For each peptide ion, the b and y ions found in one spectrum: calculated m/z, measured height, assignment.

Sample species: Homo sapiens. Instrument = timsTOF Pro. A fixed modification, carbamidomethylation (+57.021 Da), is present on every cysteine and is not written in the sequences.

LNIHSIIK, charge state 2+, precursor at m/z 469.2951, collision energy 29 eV
mz 373.281 intensity 39 (y3)
mz 565.309 intensity 100 (b5)
mz 597.372 intensity 40 (y5)
mz 678.393 intensity 50 (b6)
mz 710.456 intensity 45 (y6)
mz 791.477 intensity 39 (b7)
mz 824.499 intensity 52 (y7)

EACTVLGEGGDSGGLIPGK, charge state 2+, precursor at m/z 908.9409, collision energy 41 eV
mz 301.187 intensity 100 (y3)
mz 361.118 intensity 60 (b3)
mz 414.271 intensity 98 (y4)
mz 561.234 intensity 35 (b5)
mz 674.318 intensity 61 (b6)
mz 728.430 intensity 42 (y8)
mz 860.382 intensity 7 (b8)
mz 900.479 intensity 36 (y10)
mz 957.500 intensity 80 (y11)
mz 974.425 intensity 51 (b10)
mz 1143.564 intensity 36 (y13)
mz 1256.648 intensity 57 (y14)
mz 1403.611 intensity 66 (b15)
mz 1516.695 intensity 30 (b16)

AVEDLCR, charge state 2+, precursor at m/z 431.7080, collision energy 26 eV
mz 300.155 intensity 21 (b3)
mz 335.150 intensity 29 (y2)
mz 448.234 intensity 18 (y3)
mz 563.261 intensity 23 (y4)
mz 692.303 intensity 100 (y5)
mz 791.372 intensity 12 (y6)

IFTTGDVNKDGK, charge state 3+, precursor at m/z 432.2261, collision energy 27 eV
mz 319.161 intensity 92 (y3)
mz 447.256 intensity 28 (y4)
mz 463.255 intensity 34 (b4)
mz 517.759 intensity 100 (y10^2)
mz 561.299 intensity 64 (y5)
mz 591.293 intensity 52 (y11^2)
mz 660.367 intensity 16 (y6)
mz 775.394 intensity 21 (y7)
mz 832.416 intensity 63 (y8)
mz 933.464 intensity 31 (y9)
mz 1034.511 intensity 28 (y10)

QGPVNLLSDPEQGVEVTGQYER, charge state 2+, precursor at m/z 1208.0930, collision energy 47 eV
mz 609.336 intensity 53 (b6)
mz 652.305 intensity 100 (y5)
mz 722.420 intensity 74 (b7)
mz 753.353 intensity 91 (y6)
mz 809.452 intensity 67 (b8)
mz 852.421 intensity 41 (y7)
mz 924.479 intensity 57 (b9)
mz 981.464 intensity 48 (y8)
mz 1150.574 intensity 48 (b11)
mz 1265.612 intensity 10 (y11)
mz 1491.707 intensity 86 (y13)

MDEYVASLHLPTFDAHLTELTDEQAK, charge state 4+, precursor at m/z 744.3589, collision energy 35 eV
mz 247.075 intensity 100 (b2)
mz 346.208 intensity 23 (y3)
mz 376.117 intensity 44 (b3)
mz 475.251 intensity 28 (y4)
mz 539.181 intensity 36 (b4)
mz 590.278 intensity 29 (y5)
mz 638.249 intensity 11 (b5)
mz 642.825 intensity 43 (y11^2)
mz 678.344 intensity 58 (y12^2)
mz 691.326 intensity 42 (y6)
mz 709.286 intensity 10 (b6)
mz 796.318 intensity 27 (b7)
mz 804.410 intensity 33 (y7)
mz 809.391 intensity 8 (y14^2)
mz 908.442 intensity 36 (y16^2)
mz 933.452 intensity 35 (y8)
mz 964.984 intensity 63 (y17^2)
mz 1033.513 intensity 39 (y18^2)
mz 1034.500 intensity 21 (y9)
mz 1147.584 intensity 21 (y10)
mz 1169.090 intensity 43 (y21^2)
mz 1355.680 intensity 8 (y12)
mz 1470.707 intensity 11 (y13)